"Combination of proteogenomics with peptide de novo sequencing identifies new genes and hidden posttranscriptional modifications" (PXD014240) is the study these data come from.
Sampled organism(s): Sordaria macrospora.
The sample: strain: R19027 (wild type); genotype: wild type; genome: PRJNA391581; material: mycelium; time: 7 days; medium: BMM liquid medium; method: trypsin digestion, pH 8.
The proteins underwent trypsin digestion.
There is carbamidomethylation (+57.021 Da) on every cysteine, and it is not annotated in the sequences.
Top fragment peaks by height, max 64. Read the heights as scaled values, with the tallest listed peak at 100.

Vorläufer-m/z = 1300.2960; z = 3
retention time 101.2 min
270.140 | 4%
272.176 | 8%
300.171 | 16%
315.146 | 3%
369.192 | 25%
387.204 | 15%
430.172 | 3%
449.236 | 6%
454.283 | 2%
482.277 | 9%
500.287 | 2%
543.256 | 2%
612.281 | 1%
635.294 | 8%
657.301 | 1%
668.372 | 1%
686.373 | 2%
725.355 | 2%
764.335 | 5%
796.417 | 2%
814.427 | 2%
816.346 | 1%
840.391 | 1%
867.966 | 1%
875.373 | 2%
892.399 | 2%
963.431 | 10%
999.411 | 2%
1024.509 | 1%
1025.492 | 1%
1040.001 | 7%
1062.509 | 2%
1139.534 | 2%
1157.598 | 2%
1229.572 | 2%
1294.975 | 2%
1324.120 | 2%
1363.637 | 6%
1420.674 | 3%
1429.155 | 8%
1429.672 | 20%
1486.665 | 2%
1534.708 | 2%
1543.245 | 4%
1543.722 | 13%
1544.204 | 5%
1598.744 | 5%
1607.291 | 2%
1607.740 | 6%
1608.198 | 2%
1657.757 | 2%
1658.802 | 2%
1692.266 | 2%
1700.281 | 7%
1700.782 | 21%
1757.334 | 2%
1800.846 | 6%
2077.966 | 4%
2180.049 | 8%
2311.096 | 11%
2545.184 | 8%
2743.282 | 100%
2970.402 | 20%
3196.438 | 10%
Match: LWSIWQDLNPTSFMTPRPAPYSTFVAQEGESQSK (confidence 99%)
PTMs: none; Elemental formula: C177H260N44O54S; Theoretical neutral mass: 3897.8672 Da; Precursor error: -0.3 ppm; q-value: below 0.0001; Precursor neutral mass: 3897.866 Da
Interpreted peaks:
270.140 | 4% unassigned
272.176 | 8% a2
300.171 | 16% b2
315.146 | 3% internal WQ
369.192 | 25% b3-H2O
387.204 | 15% b3
430.172 | 3% internal WQD
449.236 | 6% y4
454.283 | 2% unassigned
482.277 | 9% b4-H2O
500.287 | 2% b4
543.256 | 2% internal IWQD
612.281 | 1% unassigned
635.294 | 8% y6
657.301 | 1% unassigned
668.372 | 1% unassigned
686.373 | 2% b5
725.355 | 2% unassigned
764.335 | 5% y7
796.417 | 2% b6-H2O
814.427 | 2% b6
816.346 | 1% unassigned
840.391 | 1% unassigned
867.966 | 1% unassigned
875.373 | 2% y8-NH3
892.399 | 2% y8
963.431 | 10% y9
999.411 | 2% unassigned
1024.509 | 1% b8-H2O
1025.492 | 1% b8-NH3
1040.001 | 7% y19(2+)
1062.509 | 2% y10
1139.534 | 2% b9-NH3
1157.598 | 2% unassigned
1229.572 | 2% y22(2+)
1294.975 | 2% unassigned
1324.120 | 2% unassigned
1363.637 | 6% y25-NH3(2+)
1420.674 | 3% y26-NH3(2+)
1429.155 | 8% y26(2+)
1429.672 | 20% unassigned
1486.665 | 2% unassigned
1534.708 | 2% y28-NH3(2+)
1543.245 | 4% y28(2+)
1543.722 | 13% unassigned
1544.204 | 5% unassigned
1598.744 | 5% y29-NH3(2+)
1607.291 | 2% y29(2+)
1607.740 | 6% unassigned
1608.198 | 2% unassigned
1657.757 | 2% y15
1658.802 | 2% unassigned
1692.266 | 2% unassigned
1700.281 | 7% y30(2+)
1700.782 | 21% y30(2+)+i
1757.334 | 2% unassigned
1800.846 | 6% unassigned
2077.966 | 4% unassigned
2180.049 | 8% y20
2311.096 | 11% y21
2545.184 | 8% y23
2743.282 | 100% y25
2970.402 | 20% y27
3196.438 | 10% y29-NH3